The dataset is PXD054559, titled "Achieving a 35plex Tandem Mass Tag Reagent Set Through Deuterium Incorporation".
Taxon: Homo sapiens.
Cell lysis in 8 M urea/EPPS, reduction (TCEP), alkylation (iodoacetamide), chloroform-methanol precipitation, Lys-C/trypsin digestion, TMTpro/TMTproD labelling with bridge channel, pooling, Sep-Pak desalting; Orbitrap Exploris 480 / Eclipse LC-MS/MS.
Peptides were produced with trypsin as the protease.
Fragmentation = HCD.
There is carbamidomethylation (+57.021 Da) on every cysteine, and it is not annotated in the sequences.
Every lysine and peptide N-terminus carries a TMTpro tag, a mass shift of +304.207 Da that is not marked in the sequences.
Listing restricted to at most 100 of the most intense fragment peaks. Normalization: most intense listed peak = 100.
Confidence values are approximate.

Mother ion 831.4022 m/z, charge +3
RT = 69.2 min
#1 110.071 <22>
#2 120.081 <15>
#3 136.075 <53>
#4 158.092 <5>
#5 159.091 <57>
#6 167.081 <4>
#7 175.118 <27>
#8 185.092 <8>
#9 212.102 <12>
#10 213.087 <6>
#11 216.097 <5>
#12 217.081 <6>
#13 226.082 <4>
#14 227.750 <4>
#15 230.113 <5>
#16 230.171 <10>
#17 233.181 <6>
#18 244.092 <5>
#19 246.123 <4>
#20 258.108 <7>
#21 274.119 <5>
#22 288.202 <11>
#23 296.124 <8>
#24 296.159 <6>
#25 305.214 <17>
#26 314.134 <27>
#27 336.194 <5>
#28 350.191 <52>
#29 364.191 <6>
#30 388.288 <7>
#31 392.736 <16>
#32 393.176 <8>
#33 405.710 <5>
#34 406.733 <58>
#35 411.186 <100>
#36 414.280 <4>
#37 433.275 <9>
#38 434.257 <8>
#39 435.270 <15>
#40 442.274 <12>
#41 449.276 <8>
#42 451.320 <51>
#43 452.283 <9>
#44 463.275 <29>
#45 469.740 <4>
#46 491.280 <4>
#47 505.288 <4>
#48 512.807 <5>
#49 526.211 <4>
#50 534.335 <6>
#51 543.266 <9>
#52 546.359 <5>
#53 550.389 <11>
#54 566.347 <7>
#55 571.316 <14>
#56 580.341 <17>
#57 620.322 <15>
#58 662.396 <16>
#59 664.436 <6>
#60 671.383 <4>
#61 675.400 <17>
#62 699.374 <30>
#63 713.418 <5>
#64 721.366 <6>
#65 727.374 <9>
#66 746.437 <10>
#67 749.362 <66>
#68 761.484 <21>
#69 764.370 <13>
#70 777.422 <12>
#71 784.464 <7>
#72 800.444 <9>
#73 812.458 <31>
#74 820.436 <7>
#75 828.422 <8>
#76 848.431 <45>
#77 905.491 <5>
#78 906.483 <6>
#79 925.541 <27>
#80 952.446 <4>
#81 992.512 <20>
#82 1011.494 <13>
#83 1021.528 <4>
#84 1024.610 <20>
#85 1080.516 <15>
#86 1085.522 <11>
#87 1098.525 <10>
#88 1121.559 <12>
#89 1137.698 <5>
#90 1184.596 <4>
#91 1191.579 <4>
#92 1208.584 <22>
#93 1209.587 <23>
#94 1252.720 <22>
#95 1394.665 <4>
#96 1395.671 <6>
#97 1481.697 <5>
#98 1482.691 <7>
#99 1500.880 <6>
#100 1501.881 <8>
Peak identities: 749.362 = b4; 159.091 = imm W; 136.075 = imm Y; 848.431 = b5; 175.118 = y1; 1209.587 = y10 isotope; 1208.584 = y10; 992.512 = y8; 305.214 = intact tag; 662.396 = y5; 435.270 = y3; 1080.516 = b7-H2O; 120.081 = imm F; 620.322 = b3; 1011.494 = b6; 777.422 = y6; 1121.559 = y9; 288.202 = y2; 1098.525 = b7; 434.257 = b1; 820.436 = a5; 1482.691 = y12 isotope; 1395.671 = y11 isotope; 534.335 = y4; 721.366 = a4; 905.491 = y7; 1481.697 = y12; 158.092 = y1-NH3; 1394.665 = y11; 491.280 = b2
First choice: EGEEVYSWSESQDQVFLR, probability 99%
PTMs: only the fixed ones
Mass error: +0.8 ppm
Explained intensity: 37%
Bond coverage: 17 of 17
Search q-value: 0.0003
Measured neutral mass: 2491.185 Da
Residues the ladder does not order: none